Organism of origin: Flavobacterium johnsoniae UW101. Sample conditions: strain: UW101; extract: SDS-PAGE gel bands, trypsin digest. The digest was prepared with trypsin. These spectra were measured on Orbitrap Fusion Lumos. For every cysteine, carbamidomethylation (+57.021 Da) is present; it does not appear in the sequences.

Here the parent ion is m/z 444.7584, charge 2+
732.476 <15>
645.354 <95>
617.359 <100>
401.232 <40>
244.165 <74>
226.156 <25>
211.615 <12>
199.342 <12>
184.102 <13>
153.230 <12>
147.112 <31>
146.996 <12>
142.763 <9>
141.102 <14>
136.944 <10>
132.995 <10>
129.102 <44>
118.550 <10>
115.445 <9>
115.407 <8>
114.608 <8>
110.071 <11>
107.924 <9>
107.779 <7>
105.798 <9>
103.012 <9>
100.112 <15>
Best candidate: LRMPFPK (medium)
Neutral mass: 887.502 Da
Peak identities: 147.112 y1; 244.165 y2; 401.232 b3; 645.354 b5; 129.102 y1-H2O; 226.156 y2-H2O; 617.359 a5